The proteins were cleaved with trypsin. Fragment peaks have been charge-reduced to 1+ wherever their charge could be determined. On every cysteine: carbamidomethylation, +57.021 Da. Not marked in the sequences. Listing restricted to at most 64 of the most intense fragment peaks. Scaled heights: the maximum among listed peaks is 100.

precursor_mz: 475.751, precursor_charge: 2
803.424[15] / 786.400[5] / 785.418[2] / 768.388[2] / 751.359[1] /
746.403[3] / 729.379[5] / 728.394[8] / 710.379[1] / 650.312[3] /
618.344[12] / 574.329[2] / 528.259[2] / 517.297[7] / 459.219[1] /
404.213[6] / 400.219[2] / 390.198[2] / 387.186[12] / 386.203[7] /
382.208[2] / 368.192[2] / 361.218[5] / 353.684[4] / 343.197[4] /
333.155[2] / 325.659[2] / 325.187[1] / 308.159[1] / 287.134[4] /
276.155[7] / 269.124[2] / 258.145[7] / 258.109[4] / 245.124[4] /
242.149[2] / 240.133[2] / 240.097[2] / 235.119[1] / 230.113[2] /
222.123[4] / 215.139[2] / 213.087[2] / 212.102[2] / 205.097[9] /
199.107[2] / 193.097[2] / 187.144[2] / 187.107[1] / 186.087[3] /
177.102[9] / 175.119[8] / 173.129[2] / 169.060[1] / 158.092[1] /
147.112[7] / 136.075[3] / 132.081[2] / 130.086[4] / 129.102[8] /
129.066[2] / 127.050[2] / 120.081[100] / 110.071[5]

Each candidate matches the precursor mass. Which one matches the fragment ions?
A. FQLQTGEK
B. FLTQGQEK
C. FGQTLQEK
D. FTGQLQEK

Chosen: C (FGQTLQEK). Counting the matched b and y ions gives 3 for A, 4 for B, 9 for C and 5 for D.

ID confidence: 99%
What each peak is:
120.081 imm. F
129.102 y1-18
130.086 y1-17
147.112 y1
158.092 int. GQ-28
177.102 a2
186.087 int. GQ
187.144 int. TL-28
205.097 b2
212.102 int. QT-18
215.139 int. TL
230.113 int. QT
240.097 int. QE-18
242.149 int. LQ
258.109 int. QE
258.145 y2-18
269.124 int. GQT-18
276.155 y2
287.134 int. GQT
325.187 int. QTL-18
333.155 b3
343.197 int. QTL
386.203 y3-18
387.186 y3-17
400.219 int. GQTL
404.213 y3
517.297 y4
618.344 y5
728.394 y6-18
729.379 y6-17
746.403 y6
785.418 y7-18
786.400 y7-17
803.424 y7